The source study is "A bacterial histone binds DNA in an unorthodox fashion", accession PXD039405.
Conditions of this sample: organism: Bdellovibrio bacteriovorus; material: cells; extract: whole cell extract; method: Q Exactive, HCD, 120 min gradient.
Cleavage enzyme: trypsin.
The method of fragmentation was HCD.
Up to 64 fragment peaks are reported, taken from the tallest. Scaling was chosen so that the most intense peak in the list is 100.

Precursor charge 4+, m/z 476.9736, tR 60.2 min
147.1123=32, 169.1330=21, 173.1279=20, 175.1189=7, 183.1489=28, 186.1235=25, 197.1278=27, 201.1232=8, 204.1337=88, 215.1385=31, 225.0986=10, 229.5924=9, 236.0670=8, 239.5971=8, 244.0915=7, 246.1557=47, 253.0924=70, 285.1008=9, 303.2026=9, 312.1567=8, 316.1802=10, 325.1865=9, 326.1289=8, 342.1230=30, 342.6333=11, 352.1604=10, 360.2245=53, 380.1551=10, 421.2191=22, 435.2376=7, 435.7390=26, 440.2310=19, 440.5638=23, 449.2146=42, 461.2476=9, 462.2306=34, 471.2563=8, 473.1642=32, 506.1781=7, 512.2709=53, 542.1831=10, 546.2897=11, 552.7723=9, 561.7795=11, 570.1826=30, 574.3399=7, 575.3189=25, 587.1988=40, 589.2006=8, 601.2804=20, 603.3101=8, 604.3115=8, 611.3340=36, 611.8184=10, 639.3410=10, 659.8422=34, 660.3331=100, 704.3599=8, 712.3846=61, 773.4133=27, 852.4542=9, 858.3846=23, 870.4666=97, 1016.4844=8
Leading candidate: GM[+15.9949]HMNPVDHPLGGGEGVGK (prob. 70%); else GMHM[+15.9949]NPVDHPLGGGEGVGK (prob. 25%)
Protein match: Large ribosomal subunit protein uL2 (rplB, Q6MJ17) | Taxon: Bdellovibrio bacteriovorus | Precursor neutral mass: 1903.865 Da
Identified fragments (top candidate): y1 (147.1123); internal PV-CO (169.1330); y2-H2O (186.1235); internal PV (197.1278); y2 (204.1337); internal DH-CO (225.0986); internal GGE (244.0915); internal DH (253.0924); b5-H2O++ (285.1008); y3 (303.2026); internal PVD (312.1567); internal PLGG (325.1865); b3 (342.1230); b6++ (342.6333); internal VDH (352.1604); y4 (360.2245); y10++ (435.7390); y14+++ (440.2310); y14+++ isotope (440.5638); internal PVDH (449.2146); y5-H2O (471.2563); b4 (473.1642); y6 (546.2897); y12-H2O++ (552.7723); y12++ (561.7795); b5-NH3 (570.1826); b5 (587.1988); y7 (603.3101); y14++ (659.8422); y8 (660.3331); y9 (773.4133); y10-H2O (852.4542); y10 (870.4666)